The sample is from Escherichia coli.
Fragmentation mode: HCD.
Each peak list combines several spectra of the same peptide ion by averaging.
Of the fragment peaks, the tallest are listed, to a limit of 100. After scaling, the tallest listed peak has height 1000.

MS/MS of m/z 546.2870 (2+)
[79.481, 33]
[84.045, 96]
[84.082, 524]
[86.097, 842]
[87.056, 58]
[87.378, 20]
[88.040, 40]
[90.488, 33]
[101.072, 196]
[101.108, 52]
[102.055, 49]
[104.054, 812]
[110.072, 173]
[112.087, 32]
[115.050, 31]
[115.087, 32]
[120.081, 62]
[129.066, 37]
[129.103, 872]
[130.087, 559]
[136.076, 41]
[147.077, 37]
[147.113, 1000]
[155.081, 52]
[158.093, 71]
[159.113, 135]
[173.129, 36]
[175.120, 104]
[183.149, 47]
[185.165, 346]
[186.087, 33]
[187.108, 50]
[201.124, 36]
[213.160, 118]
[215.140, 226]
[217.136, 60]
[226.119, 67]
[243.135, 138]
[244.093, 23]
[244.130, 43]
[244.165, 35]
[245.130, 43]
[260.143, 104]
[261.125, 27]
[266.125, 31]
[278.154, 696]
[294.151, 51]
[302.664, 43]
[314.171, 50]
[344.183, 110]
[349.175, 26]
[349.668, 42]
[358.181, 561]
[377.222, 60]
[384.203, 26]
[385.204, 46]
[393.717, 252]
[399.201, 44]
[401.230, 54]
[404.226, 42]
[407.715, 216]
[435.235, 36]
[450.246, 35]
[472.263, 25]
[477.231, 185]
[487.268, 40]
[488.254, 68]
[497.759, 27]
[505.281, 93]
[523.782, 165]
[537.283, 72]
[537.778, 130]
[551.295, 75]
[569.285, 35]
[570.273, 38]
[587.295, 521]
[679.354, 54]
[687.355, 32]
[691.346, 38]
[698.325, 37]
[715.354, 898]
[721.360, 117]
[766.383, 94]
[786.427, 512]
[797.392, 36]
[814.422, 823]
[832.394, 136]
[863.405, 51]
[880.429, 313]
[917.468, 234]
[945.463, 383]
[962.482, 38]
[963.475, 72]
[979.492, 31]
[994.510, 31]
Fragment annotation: y1 147.113, b6 715.354, y1-H2O 129.103, b7 814.422, imm M 104.054, y2 278.154, b6²⁺ 358.181, y1-NH3 130.087, imm K-NH3 84.082, b5 587.295, a7 786.427, b8 945.463, a8 917.468, b7²⁺ 407.715, imm Q 101.072, prec-NH3²⁺ 537.778, y2-H2O 260.143, imm Q-NH3 84.045, y4 505.281, prec-H2O²⁺ 537.283, y4-NH3 488.254, imm F 120.081, a2 217.136, y3 377.222, b3 401.230, imm K 101.108, b5²⁺ 294.151, b7-NH3²⁺ 399.201, b2 245.130, b6-NH3²⁺ 349.668, imm D 88.040, y4-H2O 487.268, y6 691.346, b5-NH3 570.273, b6-NH3 698.325, b7-NH3 797.392, b5-H2O 569.285, imm R-NH3 112.087, a6 687.355, y8 994.510, y2-NH3 261.125, y8²⁺ 497.759, b3-NH3 384.203, b6-H2O²⁺ 349.175, b4 472.263, internal-DQ 244.093
Leading candidate: PFRADQVMK (99%)
Formula: C48H78N14O13S
Matched intensity: 68%
From protein: Dual-specificity RNA methyltransferase RlmN (rlmN, P36979)
Residues: 39-47
Organism: Escherichia coli
Residues whose order the peaks leave open: none